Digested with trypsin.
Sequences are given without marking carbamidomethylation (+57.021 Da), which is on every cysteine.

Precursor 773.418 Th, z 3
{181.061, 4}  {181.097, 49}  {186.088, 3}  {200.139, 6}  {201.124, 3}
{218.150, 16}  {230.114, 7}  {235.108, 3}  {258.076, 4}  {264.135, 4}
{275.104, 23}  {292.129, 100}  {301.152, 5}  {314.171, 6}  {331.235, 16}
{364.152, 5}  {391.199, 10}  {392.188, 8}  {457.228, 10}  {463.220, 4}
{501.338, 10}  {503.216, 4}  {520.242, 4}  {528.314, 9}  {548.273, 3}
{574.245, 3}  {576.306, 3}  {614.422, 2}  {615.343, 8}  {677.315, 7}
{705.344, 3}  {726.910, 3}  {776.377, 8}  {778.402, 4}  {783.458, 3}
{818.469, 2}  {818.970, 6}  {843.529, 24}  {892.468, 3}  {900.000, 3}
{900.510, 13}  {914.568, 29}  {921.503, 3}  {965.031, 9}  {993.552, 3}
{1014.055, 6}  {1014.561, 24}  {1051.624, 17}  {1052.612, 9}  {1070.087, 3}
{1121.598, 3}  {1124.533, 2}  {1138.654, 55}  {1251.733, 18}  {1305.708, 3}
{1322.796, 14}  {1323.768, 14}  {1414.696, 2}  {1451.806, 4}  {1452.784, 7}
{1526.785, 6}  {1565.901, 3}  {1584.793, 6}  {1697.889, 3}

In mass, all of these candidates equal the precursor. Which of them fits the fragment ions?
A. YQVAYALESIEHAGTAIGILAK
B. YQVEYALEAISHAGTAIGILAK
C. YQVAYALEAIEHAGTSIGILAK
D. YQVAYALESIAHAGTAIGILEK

B (YQVEYALEAISHAGTAIGILAK). Matched b and y ions stand at 10 for A, 17 for B, 7 for C and 3 for D.

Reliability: almost certain
Annotation: 200.139 (y2-H2O); 201.124 (y2-NH3); 218.150 (y2); 230.114 (int AGT); 235.108 (int YA); 264.135 (a2); 275.104 (b2-NH3); 292.129 (b2); 301.152 (int AGTA); 314.171 (int ALE); 331.235 (y3); 364.152 (int EYA); 391.199 (b3); 463.220 (int VEYA); 501.338 (y5); 503.216 (b4-NH3); 520.242 (b4); 614.422 (y6); 818.469 (y17^2); 843.529 (y9); 900.000 (y18^2); 914.568 (y10); 1014.055 (y20^2); 1051.624 (y11); 1138.654 (y12); 1251.733 (y13); 1322.796 (y14); 1451.806 (y15)